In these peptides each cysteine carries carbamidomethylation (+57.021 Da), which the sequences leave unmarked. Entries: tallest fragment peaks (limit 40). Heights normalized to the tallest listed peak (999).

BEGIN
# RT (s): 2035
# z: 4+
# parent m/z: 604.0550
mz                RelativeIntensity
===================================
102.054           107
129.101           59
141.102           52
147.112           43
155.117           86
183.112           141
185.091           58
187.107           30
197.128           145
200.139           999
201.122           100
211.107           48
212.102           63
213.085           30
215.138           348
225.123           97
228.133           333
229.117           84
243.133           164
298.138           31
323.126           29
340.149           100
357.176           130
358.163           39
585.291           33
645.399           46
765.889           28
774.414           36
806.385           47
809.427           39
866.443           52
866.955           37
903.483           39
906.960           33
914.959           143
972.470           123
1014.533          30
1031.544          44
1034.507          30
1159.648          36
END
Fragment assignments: immonium E (102.054) | y1-H2O+ (129.101) | y1+ (147.112) | a2+ (200.139) | b2-NH3+ (211.107) | internal-PN (212.102) | internal-LE-CO (215.138) | internal-LE-H2O (225.123) | b2+ (228.133) | internal-LE (243.133) | b3-NH3+ (340.149) | b3+ (357.176) | internal-EID (358.163) | b5+ (585.291) | y5+ (645.399) | y13++ (809.427) | y14++ (866.443) | y7+ (903.483) | y15++ (914.959) | y16++ (972.470) | y8+ (1031.544) | y9+ (1159.648)
Top hit: NLEIDPNAQCVKQEEKEQIK
Estimated probability: 99%
Mods: only the fixed ones | Calculated mass: 2412.1955 Da | Intensity explained: 75% | Precursor neutral mass: 2412.191 Da

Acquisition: Organism(s): Homo sapiens. Note that fragmentation was by HCD.